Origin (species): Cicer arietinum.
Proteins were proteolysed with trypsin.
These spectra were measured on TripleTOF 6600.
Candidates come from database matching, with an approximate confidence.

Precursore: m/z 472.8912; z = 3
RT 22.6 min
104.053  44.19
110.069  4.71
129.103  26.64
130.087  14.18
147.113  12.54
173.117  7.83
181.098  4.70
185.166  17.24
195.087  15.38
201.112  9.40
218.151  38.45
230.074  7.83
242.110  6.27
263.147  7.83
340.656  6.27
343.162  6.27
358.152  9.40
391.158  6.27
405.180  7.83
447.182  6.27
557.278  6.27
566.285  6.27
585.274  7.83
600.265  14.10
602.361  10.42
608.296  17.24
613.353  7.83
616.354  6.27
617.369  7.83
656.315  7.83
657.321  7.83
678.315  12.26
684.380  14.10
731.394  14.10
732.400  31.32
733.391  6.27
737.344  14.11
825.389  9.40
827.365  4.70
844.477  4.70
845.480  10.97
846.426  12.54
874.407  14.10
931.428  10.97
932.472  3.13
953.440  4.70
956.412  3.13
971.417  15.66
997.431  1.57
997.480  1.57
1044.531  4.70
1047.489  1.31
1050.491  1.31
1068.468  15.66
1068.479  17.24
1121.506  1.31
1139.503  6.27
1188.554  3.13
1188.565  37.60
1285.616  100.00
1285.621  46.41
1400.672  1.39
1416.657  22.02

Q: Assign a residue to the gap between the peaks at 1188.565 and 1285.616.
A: The observed gap, 97.051, agrees with the residue mass of proline (P), 97.053.

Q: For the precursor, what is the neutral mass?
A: Applying (m/z − 1.00728) × 3 yields 1415.652 Da.

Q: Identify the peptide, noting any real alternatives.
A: MPGSLGHEFQDAK, 99%

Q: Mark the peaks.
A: 147.11 -> y1; 218.15 -> y2; 608.30 -> y5; 737.34 -> y6; 874.41 -> y7; 931.43 -> y8; 1044.53 -> y9; 566.29 -> y10(2+); 1188.57 -> y11; 1285.62 -> y12; 405.18 -> b8(2+); 956.41 -> b9; 600.27 -> b11(2+); 129.10 -> y1-18; 130.09 -> y1-17; 557.28 -> y10-18(2+); 1416.66 -> precursor; 195.09 -> GH internal; 104.05 -> Imm-M; 110.07 -> Imm-H

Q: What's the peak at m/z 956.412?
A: m/z 956.412 corresponds to b9, i.e. the first 9 residues (MPGSLGHEF), charge 1+.